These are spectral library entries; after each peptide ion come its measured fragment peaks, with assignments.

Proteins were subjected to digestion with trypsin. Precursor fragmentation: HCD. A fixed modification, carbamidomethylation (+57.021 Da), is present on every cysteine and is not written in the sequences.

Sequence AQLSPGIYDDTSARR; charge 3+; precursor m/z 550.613
110.0717 188
129.1019 372
130.0869 153
136.0753 181 Imm-Y
143.1185 183
147.1129 226
155.0819 132 internal PG
155.1186 119
166.0494 151
172.9502 82
174.5928 78
175.1193 263 y1
183.0757 419 b2-NH3
185.0914 97 internal SP
200.1028 999 b2
200.1387 667
221.1017 81
228.1368 126
240.1401 85
242.1135 86 internal SPG
246.1209 81
268.1654 104 internal PGI
288.2041 96
295.6732 170 y5(2+)
353.1855 178 y6(2+)
365.0360 192
365.1837 109
492.2303 144 y8(2+)
501.7284 99
502.2483 87
520.9353 146
533.2609 91
577.2855 236 y10(2+)
590.3269 117
617.3004 143 y11-NH3(2+)
625.8088 986 y11(2+)
650.8688 85
660.8129 115 y12-NH3(2+)
669.3233 743 y12(2+)
705.3647 140 y6
716.8577 110 y13-H2O(2+)
725.8662 939 y13(2+)
781.3886 97 y14-NH3(2+)
781.8853 170 y14-NH3(2+) iso1
872.4621 345
966.4323 159 y8-NH3
Confidence: 99%